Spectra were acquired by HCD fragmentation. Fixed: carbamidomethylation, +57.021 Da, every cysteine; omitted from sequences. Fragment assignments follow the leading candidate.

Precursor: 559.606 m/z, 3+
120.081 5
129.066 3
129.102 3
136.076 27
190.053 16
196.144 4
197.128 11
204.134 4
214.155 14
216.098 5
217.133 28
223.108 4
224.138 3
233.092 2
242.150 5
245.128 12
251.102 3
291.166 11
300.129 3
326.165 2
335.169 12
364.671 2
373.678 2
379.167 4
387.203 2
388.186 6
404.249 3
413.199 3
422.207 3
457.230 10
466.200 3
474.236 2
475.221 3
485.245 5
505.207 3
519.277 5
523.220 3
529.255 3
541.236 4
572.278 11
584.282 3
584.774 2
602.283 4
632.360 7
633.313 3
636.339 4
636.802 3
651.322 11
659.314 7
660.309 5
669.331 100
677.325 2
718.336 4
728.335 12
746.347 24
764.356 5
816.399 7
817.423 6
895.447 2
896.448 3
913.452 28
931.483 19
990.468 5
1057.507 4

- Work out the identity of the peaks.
  y7 (669.331), y9 (913.452), int. PF-CO (217.133), imm. Y (136.076), b7-H2O (746.347), a2 (214.155), int. PF (245.128), b14-H2O²⁺ (728.335), y7²⁺ (335.169), y6 (572.278), y7-H2O (651.322), y3 (291.166), y9²⁺ (457.230), b6-H2O (659.314), y8 (816.399), b3-NH3 (388.186), b2 (242.150), b9-H2O (990.468), y5 (485.245), imm. F (120.081), int. SQ (216.098), b7 (764.356), y2 (204.134), y11 (1057.507), int. YS-CO (223.108), y14²⁺ (718.336), y12-H2O²⁺ (584.282), b4-NH3 (475.221), b2-H2O (224.138), int. YS (251.102), y11²⁺ (529.255), y13²⁺ (636.802), y1-H2O (129.102), b4-H2O (474.236), b6 (677.325), y9-H2O (895.447), int. YS-H2O (233.092), b3-H2O (387.203), y12-NH3²⁺ (584.774), y7-H2O²⁺ (326.165)

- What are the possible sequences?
  1) QIYSQGSPFPSGHSGK, 99%

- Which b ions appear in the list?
  b2, b6 and b7.